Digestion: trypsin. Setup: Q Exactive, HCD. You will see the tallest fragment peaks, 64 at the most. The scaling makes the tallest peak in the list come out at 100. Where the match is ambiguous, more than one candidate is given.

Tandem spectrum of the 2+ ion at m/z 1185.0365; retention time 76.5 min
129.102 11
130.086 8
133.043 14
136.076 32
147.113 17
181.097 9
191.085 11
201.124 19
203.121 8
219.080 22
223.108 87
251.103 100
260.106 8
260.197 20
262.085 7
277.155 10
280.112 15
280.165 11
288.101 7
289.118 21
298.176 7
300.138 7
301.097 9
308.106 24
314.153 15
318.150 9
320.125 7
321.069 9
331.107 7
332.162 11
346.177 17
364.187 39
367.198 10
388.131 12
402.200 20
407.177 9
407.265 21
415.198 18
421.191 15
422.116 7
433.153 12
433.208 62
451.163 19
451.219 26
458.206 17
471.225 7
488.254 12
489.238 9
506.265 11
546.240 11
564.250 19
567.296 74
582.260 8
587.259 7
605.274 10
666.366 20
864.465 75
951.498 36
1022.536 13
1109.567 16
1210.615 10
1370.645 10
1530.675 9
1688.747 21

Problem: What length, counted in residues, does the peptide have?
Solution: Number of residues: 21.

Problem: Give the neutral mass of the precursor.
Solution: Applying (m/z − 1.00728) × 2 yields 2368.058 Da.

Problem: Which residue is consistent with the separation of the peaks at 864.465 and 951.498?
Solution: Taking the difference yields 87.033, in agreement with serine (S), residue mass 87.032.

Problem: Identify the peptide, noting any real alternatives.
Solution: SYLSMVGTC[Carbamidomethyl]C[Carbamidomethyl]TSASPTVC[Carbamidomethyl]FLK (confidence 0.99)

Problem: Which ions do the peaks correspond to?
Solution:
251.103	b(2)
223.108	a(2)
864.465	y(7)
567.296	y(4)
433.208	b(4)-H2O
364.187	b(3)
951.498	y(8)
136.076	imm. Y
451.219	b(4)
308.106	internal C[Carbamidomethyl]F
219.080	internal SM
1688.747	y(15)
407.265	y(3)
260.197	y(2)
666.366	y(5)
201.124	internal LS
564.250	b(5)-H2O
346.177	b(3)-H2O
458.206	internal PTVC[Carbamidomethyl]
147.113	y(1)
1109.567	y(10)
421.191	internal C[Carbamidomethyl]FL
314.153	internal LSM-H2O
280.112	internal C[Carbamidomethyl]F-CO
133.043	imm. C(cam)
1022.536	y(9)
280.165	internal PTV-H2O
129.102	y(1)-H2O
332.162	internal LSM
191.085	internal SM-CO
1370.645	y(12)
1210.615	y(11)
277.155	internal YL
605.274	internal PTVC[Carbamidomethyl]F
318.150	internal SMV
1530.675	y(13)
407.177	internal VC[Carbamidomethyl]F
321.069	internal C[Carbamidomethyl]C[Carbamidomethyl]
582.260	b(5)
130.086	y(1)-NH3
260.106	internal VC[Carbamidomethyl]
422.116	internal TC[Carbamidomethyl]C[Carbamidomethyl]
298.176	internal PTV
300.138	internal SMV-H2O
262.085	internal TC[Carbamidomethyl]